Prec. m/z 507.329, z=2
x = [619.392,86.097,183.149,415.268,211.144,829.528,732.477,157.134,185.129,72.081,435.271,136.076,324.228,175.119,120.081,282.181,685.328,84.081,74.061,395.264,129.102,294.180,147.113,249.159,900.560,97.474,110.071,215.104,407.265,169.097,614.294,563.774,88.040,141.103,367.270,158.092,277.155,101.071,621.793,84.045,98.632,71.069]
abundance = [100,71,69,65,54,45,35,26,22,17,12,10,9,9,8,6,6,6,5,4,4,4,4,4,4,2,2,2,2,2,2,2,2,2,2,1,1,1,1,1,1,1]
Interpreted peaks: 175.119 -> y1+; 435.271 -> y3+; 619.392 -> y5+; 732.477 -> y6+; 829.528 -> y7+; 415.268 -> y7++; 900.560 -> y8+; 185.129 -> b2+; 282.181 -> b3+; 395.264 -> b4+; 158.092 -> y1-NH3+; 157.134 -> a2+; 367.270 -> a4+; 141.103 -> AP-CO internal; 169.097 -> AP internal; 183.149 -> PL-CO internal; 211.144 -> PL internal; 324.228 -> PLL internal; 86.097 -> imm L/I; 120.081 -> imm F
Peptide matches:
1. LAPLLAFLR | high
Intensity explained: 87%; Protein: Exodeoxyribonuclease III (xth, A0A3G8M999); Protein positions: 15-23; Measured neutral mass: 1012.643 Da; Order not shown by the fragments: L5-A6, F7-L8

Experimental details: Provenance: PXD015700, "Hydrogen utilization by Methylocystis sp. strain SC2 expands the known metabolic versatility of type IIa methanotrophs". The sample analysed here came from Methylocystis hydrogenophila. Sample conditions: strain: SC2; material: cells. Cleavage enzyme: trypsin. The experiment used Q Exactive as its mass spectrometer.